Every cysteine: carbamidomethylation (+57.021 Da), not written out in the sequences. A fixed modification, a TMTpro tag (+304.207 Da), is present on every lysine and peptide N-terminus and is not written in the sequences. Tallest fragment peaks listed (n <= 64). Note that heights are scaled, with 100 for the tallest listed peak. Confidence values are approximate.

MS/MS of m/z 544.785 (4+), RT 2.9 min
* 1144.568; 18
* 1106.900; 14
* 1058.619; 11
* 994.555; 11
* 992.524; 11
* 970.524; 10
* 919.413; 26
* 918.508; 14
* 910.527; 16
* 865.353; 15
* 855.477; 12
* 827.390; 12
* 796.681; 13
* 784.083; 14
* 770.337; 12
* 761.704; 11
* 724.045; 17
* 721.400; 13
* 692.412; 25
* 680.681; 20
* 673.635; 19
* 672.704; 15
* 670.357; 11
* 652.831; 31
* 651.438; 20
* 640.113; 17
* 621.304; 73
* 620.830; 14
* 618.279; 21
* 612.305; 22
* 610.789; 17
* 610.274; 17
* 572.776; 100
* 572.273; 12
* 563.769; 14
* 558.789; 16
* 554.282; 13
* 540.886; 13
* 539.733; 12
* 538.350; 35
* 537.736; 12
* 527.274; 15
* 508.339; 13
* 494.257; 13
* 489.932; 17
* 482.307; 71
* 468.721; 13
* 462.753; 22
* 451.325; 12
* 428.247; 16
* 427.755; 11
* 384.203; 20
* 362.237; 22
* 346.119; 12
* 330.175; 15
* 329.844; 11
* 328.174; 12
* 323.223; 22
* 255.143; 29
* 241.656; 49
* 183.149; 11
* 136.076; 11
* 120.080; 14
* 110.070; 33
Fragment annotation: 110.070: H immonium, 136.076: Y immonium, 241.656: y4 2+, 255.143: y2-NH3, 428.247: b4 2+, 482.307: y4, 563.769: b6-H2O 2+, 572.776: b6 2+, 612.305: b7-H2O 2+, 621.304: b7 2+, 692.412: b3, 721.400: y6-H2O, 855.477: b4, 918.508: y8-NH3
Potential peptides:
1. HHLYCEPPVEQPLPR [90%]
Modified residues: only the fixed ones
Calculated monoisotopic mass: 2175.1220 Da
Cleavages seen: 5 of 14
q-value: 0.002
Protein: Plexin-B1 (PLXNB1, O43157)
Protein positions: 1433-1447
Species: Homo sapiens
Neutral mass: 2175.111 Da
Residues whose order the peaks leave open: H1-L3, C5-E6, P8-Q11, P12-R15

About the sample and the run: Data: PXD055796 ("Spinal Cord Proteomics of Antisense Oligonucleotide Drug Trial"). Sample from Homo sapiens. Sample conditions: run type: fraction series; material: spinal cord tissue; extract: high-pH reversed-phase peptide fraction; fraction: 62. Enzyme used for proteolysis: trypsin. Measured on Orbitrap Astral (HCD).